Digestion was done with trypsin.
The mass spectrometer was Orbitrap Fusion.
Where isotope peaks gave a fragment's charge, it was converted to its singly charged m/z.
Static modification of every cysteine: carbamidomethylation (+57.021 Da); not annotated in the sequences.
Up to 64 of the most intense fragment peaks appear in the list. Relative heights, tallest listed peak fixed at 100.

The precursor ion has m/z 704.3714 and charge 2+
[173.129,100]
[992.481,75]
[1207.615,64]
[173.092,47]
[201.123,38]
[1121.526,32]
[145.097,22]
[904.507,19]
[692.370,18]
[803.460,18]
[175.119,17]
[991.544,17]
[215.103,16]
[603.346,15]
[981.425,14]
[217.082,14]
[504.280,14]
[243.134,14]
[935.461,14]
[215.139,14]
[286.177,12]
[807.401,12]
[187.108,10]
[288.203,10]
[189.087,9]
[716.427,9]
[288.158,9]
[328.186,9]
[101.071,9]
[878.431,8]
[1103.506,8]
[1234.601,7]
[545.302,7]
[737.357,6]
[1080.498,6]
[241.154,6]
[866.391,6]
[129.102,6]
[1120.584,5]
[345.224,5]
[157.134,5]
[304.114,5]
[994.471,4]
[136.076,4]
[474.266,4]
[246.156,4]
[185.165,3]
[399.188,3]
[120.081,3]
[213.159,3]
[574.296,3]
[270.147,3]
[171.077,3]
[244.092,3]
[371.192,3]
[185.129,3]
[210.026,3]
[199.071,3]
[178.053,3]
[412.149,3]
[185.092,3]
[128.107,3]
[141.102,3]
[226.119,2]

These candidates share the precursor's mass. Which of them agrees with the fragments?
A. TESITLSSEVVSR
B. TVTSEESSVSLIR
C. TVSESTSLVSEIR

C, that is, TVSESTSLVSEIR. Matched b and y ions per candidate: 1 for A, 4 for B and 12 for C.

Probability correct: 0.99
Annotated peaks:
ion	m/z
y1+	175.119
y2+	288.203
y4+	504.280
y5+	603.346
y6+	716.427
y7+	803.460
y8+	904.507
y9+	991.544
y10+	1120.584
y11+	1207.615
b2+	201.123
b3+	288.158
b3-H2O+	270.147
b4-H2O+	399.188
a2+	173.129
int ST-H2O	171.077
int LV-CO	185.165
int VS	187.108
int ST	189.087
int SE-H2O	199.071
int LV	213.159
int EI-CO	215.139
int SE	217.082
int EI	243.134
int SES	304.114